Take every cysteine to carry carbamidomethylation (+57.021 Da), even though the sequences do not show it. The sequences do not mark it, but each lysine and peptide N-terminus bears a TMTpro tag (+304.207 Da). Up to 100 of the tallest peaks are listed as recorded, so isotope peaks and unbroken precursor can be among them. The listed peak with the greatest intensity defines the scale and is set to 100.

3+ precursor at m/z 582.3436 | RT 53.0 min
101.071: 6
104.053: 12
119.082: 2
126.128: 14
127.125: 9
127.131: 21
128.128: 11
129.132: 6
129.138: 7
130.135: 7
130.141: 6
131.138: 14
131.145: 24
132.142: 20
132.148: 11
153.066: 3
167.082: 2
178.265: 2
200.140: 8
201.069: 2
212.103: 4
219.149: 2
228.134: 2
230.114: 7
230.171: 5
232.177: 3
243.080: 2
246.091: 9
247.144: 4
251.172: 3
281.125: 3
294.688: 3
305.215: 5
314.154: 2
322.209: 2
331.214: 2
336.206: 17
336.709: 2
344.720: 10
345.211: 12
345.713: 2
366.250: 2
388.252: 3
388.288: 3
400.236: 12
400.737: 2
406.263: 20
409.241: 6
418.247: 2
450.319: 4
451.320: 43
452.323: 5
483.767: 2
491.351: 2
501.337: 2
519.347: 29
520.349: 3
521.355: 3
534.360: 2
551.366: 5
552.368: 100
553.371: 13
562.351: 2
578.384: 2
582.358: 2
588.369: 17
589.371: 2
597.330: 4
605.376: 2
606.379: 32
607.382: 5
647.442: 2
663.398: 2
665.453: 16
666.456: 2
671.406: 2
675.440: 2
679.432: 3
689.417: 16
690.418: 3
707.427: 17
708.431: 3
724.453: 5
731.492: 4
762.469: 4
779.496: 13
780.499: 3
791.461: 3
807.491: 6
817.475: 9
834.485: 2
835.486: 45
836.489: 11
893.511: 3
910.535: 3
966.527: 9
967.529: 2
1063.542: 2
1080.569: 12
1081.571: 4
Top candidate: TLSTQMNITK
How sure: 99%
Modified residues: only the fixed ones
Calculated mass: 1744.0050 Da
Backbone bonds with an ion: 9 of 9
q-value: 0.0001
Protein's organism: Mus musculus
Residues whose order the peaks leave open: none
Peak assignments:
* 451.32 = y1
* 552.37 = y2
* 665.45 = y3
* 779.50 = y4
* 910.54 = y5
* 406.26 = b1
* 519.35 = b2
* 606.38 = b3
* 707.43 = b4
* 835.49 = b5
* 966.53 = b6
* 1080.57 = b7
* 534.36 = y2-H2O
* 647.44 = y3-H2O
* 762.47 = y4-NH3
* 893.51 = y5-NH3
* 501.34 = b2-H2O
* 588.37 = b3-H2O
* 689.42 = b4-H2O
* 817.48 = b5-H2O
* 1063.54 = b7-NH3
* 491.35 = a2
* 578.38 = a3
* 679.43 = a4
* 807.49 = a5
* 200.14 = int. NI-CO
* 212.10 = int. TQ-H2O
* 228.13 = int. NI
* 230.11 = int. TQ
* 246.09 = int. MN
* 101.07 = imm(Q)
* 104.05 = imm(M)
* 305.22 = intact tag
* 126.13 = reporter ion
* 127.13 = reporter ion
* 127.13 = reporter ion
* 128.13 = reporter ion
* 129.13 = reporter ion
* 129.14 = reporter ion
* 130.14 = reporter ion
* 130.14 = reporter ion
* 131.14 = reporter ion
* 131.15 = reporter ion
* 132.14 = reporter ion
* 132.15 = reporter ion
* 452.32 = y1 isotope
* 520.35 = b2 isotope
* 553.37 = y2 isotope
* 589.37 = b3-H2O isotope
* 607.38 = b3 isotope
* 666.46 = y3 isotope
* 690.42 = b4-H2O isotope
* 708.43 = b4 isotope
* 780.50 = y4 isotope
* 836.49 = b5 isotope
* 967.53 = b6 isotope
* 1081.57 = b7 isotope

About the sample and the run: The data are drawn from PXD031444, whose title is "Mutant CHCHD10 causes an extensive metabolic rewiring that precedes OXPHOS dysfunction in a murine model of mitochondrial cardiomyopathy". Sample origin: Mus musculus. The sample: material: heart. Peptides were produced with trypsin as the protease. Acquisition: HCD on Orbitrap Fusion Lumos.